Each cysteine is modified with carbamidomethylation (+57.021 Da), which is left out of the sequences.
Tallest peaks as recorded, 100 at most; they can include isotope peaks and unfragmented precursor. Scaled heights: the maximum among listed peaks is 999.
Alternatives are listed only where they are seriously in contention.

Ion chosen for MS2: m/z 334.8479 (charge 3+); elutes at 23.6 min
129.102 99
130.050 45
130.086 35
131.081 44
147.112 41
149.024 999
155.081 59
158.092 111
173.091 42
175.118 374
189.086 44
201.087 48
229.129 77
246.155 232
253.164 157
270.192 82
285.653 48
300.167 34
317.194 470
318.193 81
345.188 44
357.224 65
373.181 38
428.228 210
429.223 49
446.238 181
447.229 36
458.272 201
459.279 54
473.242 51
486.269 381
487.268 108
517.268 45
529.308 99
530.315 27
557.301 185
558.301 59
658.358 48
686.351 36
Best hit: LRSEAEAAR - 0.99
Monoisotopic mass: 1001.5254 Da
Matched intensity: 66%
Backbone bonds with an ion: 7 of 8
Source protein: Plectin (Plec, P30427)
Residues: 2219-2227
Annotated peaks: 158.092 -> y1-NH3, 173.091 -> int EA-CO, 175.118 -> y1, 201.087 -> int EA, 229.129 -> y2-NH3, 246.155 -> y2, 253.164 -> b2-NH3, 270.192 -> b2, 300.167 -> y3-NH3, 317.194 -> y3, 357.224 -> b3, 373.181 -> int RSE, 428.228 -> y4-H2O, 446.238 -> y4, 458.272 -> a4, 459.279 -> a4 iso1, 486.269 -> b4, 487.268 -> b4 iso1, 517.268 -> y5, 529.308 -> a5, 530.315 -> a5 iso1, 557.301 -> b5, 558.301 -> b5 iso1, 686.351 -> b6

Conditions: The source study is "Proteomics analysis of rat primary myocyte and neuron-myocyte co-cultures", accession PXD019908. Organism of origin: Rattus norvegicus. The study asks how sympathetic neurons affect cardiomyocyte network dynamics and conduction, using neonatal rat cardiomyocyte monocultures and sympathetic stellate neuron–cardiomyocyte co-cultures. Label-free proteomics compared co-cultures with myocyte monocultures. Only the co-culture runs are in this set. Protein cleavage by trypsin. Analysis was carried out on Q Exactive.